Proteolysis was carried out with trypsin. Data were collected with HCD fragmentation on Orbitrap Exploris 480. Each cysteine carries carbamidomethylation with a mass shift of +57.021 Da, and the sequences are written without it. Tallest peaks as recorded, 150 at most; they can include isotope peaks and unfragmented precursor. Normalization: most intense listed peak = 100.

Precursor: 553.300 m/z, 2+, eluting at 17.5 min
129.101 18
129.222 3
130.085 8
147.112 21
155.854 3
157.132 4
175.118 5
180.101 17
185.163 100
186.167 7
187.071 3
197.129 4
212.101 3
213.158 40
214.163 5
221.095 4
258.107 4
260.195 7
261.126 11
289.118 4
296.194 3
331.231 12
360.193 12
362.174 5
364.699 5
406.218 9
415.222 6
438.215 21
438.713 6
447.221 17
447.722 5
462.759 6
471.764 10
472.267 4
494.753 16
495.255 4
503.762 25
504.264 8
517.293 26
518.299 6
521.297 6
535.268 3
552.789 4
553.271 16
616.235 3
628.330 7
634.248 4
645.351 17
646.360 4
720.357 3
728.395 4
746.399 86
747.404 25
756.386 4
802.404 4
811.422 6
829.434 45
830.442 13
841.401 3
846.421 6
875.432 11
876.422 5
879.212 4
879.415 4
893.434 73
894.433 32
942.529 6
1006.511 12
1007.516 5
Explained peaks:
y1 +K: 147.112
y2 +L: 260.195
y3 +A: 331.231
y5 +GE: 517.293
y6 +Q: 645.351
y7 +T: 746.399
y8 +M(+15.99): 893.434
y8 2+: 447.221
y9 +L: 1006.511
y9 2+: 503.762
b2 +VL: 213.158
b3 +M(+15.99): 360.193
y1-H2O: 129.101
y1-NH3: 130.085
y6-NH3: 628.330
y7-H2O: 728.395
y7-H2O 2+: 364.699
y8-CH4SO: 829.434
y8-CH4SO 2+: 415.222
y8-H2O 2+: 438.215
y9-CH4SO 2+: 471.764
y9-H2O 2+: 494.753
b3-CH4SO: 296.194
a2: 185.163
p-CH4SO 2+: 521.297
int. GE: 187.071
int. GEA: 258.107
int. LM(+15.99): 261.126
int. LM(+15.99)T: 362.174
a2 isotope: 186.167
b2 isotope: 214.163
y8-H2O 2+ isotope: 438.713
y8 2+ isotope: 447.722
y9-CH4SO 2+ isotope: 472.267
y9-H2O 2+ isotope: 495.255
y9 2+ isotope: 504.264
y5 isotope: 518.299
y6 isotope: 646.360
y7 isotope: 747.404
y8-CH4SO isotope: 830.442
y8 isotope: 894.433
y9 isotope: 1007.516
Best candidate: VLM(+15.99)TQGEALK
Match confidence: 0.99
PTMs: oxidation on M3 | Share of listed intensity explained: 83% | Order not shown by the fragments: G6-E7